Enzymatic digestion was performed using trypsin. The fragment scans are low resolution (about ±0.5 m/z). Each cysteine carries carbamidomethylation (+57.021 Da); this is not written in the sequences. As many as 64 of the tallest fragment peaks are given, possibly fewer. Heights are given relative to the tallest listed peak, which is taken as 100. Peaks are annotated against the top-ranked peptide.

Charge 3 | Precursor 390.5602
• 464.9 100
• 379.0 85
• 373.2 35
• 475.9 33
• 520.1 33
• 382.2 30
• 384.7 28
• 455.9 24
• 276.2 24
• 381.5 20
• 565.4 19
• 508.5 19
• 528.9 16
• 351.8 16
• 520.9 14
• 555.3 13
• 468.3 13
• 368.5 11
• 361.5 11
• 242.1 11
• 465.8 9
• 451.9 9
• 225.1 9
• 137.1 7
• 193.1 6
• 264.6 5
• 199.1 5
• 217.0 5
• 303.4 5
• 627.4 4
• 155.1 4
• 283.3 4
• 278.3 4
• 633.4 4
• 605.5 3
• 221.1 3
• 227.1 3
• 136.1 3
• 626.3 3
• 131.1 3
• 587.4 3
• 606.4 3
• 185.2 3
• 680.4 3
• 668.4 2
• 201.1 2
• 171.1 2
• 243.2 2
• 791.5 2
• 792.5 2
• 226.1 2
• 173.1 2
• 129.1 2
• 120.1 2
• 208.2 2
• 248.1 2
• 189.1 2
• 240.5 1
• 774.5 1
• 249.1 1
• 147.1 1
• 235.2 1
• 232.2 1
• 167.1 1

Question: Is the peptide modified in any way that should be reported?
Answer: Yes, the following: a heavy SILAC label on K9.

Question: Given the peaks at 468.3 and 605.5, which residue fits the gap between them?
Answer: Observed 137.2, residue mass 137.1, matched to histidine (H).

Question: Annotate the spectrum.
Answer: 155.1 = y1 +K(+8), 468.3 = y4 +SLL, 605.5 = y5 +H, 303.4 = y5++, 791.5 = y6 +W, 464.9 = y7++ +H, 528.9 = y8++ +Q, 242.1 = b2 +LQ, 379.0 = b3 +H, 565.4 = b4 +W, 283.3 = b4++, 351.8 = b5++ +H, 451.9 = b7++ +SL, 508.5 = b8++ +L, 137.1 = y1-H2O, 455.9 = y7-H2O++, 520.1 = y8-H2O++, 225.1 = b2-NH3, 384.7 = parent-H2O+++

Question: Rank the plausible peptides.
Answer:
#1 LQHWHSLLK(+8) 99%

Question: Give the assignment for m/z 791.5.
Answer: Ion y6 is the peak at m/z 791.5: the last 6 residues (WHSLLK), charge 1+.

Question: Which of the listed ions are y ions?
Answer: y1, y4, y5, y6, y7 and y8.